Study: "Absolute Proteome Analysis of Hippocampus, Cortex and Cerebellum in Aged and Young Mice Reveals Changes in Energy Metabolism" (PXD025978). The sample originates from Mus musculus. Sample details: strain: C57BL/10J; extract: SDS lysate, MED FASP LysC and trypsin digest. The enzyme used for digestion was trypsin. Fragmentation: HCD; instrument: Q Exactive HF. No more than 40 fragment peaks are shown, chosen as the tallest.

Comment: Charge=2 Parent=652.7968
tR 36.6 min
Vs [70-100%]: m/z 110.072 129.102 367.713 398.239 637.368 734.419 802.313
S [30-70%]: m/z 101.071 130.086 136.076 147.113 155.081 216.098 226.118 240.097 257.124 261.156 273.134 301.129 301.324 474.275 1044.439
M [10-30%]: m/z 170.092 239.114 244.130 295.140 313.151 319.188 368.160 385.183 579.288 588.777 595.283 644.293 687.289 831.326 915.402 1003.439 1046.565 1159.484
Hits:
- DRNWDDIENK (0.99)
Mods: none
Precursor mass error: -0.2 ppm
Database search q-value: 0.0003
Source protein: Centrosomal protein of 170 kDa (Cep170, Q6A065)
Position in protein: 1447-1456
Explained peaks: {"802.313": "b6", "129.102": "y1-18", "147.113": "y1", "1044.439": "b8", "261.156": "y2", "130.086": "y1-17", "687.289": "b5", "595.283": "y9(2+)", "915.402": "b7", "244.130": "y2-17"}
Another precursor seems to contribute: GGTPPQQQQQQQQQPGASPPAAPGPK, 4+, precursor 652.83. Ions: b3 216.098, b4 313.151, y4 398.239, y7 637.368, y8 734.419, y12 1046.565